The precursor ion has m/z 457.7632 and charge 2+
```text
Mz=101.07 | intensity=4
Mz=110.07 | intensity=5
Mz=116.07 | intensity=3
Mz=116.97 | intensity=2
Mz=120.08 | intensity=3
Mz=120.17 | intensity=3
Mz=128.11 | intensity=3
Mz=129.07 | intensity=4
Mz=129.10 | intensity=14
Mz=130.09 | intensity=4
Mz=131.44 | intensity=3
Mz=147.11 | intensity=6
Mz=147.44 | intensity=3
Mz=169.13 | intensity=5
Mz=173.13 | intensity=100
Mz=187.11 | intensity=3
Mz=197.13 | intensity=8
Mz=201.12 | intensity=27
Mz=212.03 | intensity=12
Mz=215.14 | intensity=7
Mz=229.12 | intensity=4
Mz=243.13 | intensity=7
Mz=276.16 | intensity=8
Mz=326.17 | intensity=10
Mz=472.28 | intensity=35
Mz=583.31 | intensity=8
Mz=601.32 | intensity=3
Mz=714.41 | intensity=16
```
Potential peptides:
#1 SLLEPVEK: confident
Modifications: none; Elemental formula: C41H71N9O14; Precursor mass error: -0.2 ppm; Explained intensity: 85%; Bond coverage: 5 of 7; Precursor neutral mass: 913.512 Da
Fragment matches:
```text
Mz=101.07 | intensity=4 | annotation=?
Mz=110.07 | intensity=5 | annotation=?
Mz=116.07 | intensity=3 | annotation=?
Mz=116.97 | intensity=2 | annotation=?
Mz=120.08 | intensity=3 | annotation=?
Mz=120.17 | intensity=3 | annotation=?
Mz=128.11 | intensity=3 | annotation=?
Mz=129.07 | intensity=4 | annotation=?
Mz=129.10 | intensity=14 | annotation=y1-H2O
Mz=130.09 | intensity=4 | annotation=y1-NH3
Mz=131.44 | intensity=3 | annotation=?
Mz=147.11 | intensity=6 | annotation=y1
Mz=147.44 | intensity=3 | annotation=?
Mz=169.13 | intensity=5 | annotation=internal PV-CO
Mz=173.13 | intensity=100 | annotation=a2
Mz=187.11 | intensity=3 | annotation=?
Mz=197.13 | intensity=8 | annotation=internal PV
Mz=201.12 | intensity=27 | annotation=b2
Mz=212.03 | intensity=12 | annotation=?
Mz=215.14 | intensity=7 | annotation=internal LE-CO
Mz=229.12 | intensity=4 | annotation=internal VE
Mz=243.13 | intensity=7 | annotation=internal LE
Mz=276.16 | intensity=8 | annotation=y2
Mz=326.17 | intensity=10 | annotation=internal EPV
Mz=472.28 | intensity=35 | annotation=y4
Mz=583.31 | intensity=8 | annotation=y5-H2O
Mz=601.32 | intensity=3 | annotation=y5
Mz=714.41 | intensity=16 | annotation=y6
```

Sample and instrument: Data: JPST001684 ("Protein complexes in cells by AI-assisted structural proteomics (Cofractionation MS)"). The sample was obtained from Bacillus subtilis subsp. subtilis str. 168. Digestion of the proteins employed trypsin. Mass spectrometer used: Q Exactive.